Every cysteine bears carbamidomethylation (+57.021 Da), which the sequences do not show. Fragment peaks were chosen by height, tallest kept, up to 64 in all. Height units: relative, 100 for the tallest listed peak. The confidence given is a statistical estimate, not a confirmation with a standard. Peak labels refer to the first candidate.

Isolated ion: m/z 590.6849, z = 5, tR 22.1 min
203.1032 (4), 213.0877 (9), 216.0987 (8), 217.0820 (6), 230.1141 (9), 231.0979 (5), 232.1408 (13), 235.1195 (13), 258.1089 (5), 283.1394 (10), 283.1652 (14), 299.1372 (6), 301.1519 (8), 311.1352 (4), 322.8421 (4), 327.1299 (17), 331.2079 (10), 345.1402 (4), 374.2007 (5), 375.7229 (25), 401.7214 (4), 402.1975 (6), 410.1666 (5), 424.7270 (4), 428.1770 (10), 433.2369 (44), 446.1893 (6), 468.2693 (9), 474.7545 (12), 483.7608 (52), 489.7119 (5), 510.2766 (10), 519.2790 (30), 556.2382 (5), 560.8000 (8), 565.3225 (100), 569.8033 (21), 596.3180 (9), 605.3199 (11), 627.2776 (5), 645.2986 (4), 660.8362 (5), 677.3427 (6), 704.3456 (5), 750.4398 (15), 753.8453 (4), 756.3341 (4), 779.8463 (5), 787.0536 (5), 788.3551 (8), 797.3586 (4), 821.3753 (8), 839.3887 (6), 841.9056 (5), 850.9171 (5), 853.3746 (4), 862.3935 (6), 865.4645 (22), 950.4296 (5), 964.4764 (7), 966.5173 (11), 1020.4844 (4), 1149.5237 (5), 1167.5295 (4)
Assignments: 232.14 -> y2 +GR | 331.21 -> y3 +V | 468.27 -> y4 +H | 565.32 -> y5 +P | 283.17 -> y5(2+) | 750.44 -> y7 +GK | 375.72 -> y7(2+) | 865.46 -> y8 +D | 433.24 -> y8(2+) | 966.52 -> y9 +T | 483.76 -> y9(2+) | 322.84 -> y9(3+) | 519.28 -> y10(2+) +A | 569.80 -> y11(2+) +T | 605.32 -> y12(2+) +A | 850.92 -> y17(2+) | 216.10 -> b3 +GGT | 345.14 -> b4 +E | 446.19 -> b5 +T | 424.73 -> y8-NH3(2+) | 474.75 -> y9-H2O(2+) | 510.28 -> y10-H2O(2+) | 560.80 -> y11-H2O(2+) | 596.32 -> y12-H2O(2+) | 660.84 -> y13-H2O(2+) | 841.91 -> y17-H2O(2+) | 327.13 -> b4-H2O | 428.18 -> b5-H2O | 556.24 -> b6-H2O | 627.28 -> b7-H2O | 753.85 -> b15-H2O(2+) | 797.36 -> b16-H2O(2+) | 203.10 -> internal TE-CO | 213.09 -> internal TE-H2O | 217.08 -> internal SE | 230.11 -> internal TQ | 231.10 -> internal TE | 235.12 -> internal PH | 258.11 -> internal QE | 283.14 -> internal TQA-H2O | 301.15 -> internal TQA | 402.20 -> internal TDGK
Candidates, best first:
  GGTETQAQEPHISTSSEATATDGKPHVGR | 99%
Modifications: none; Theoretical neutral mass: 2948.3860 Da; Precursor mass error: +0.7 ppm; Bonds covered: 14 of 28; Order not fixed by the main ion series: G1-T3, Q6-I12, S13-E17, G23-K24, G28-R29

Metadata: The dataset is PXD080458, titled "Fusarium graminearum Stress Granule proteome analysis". The sample comes from Fusarium graminearum. Recorded for this sample: extract: stress granule-enriched fraction. The digest was prepared with trypsin. Instrument = Q Exactive.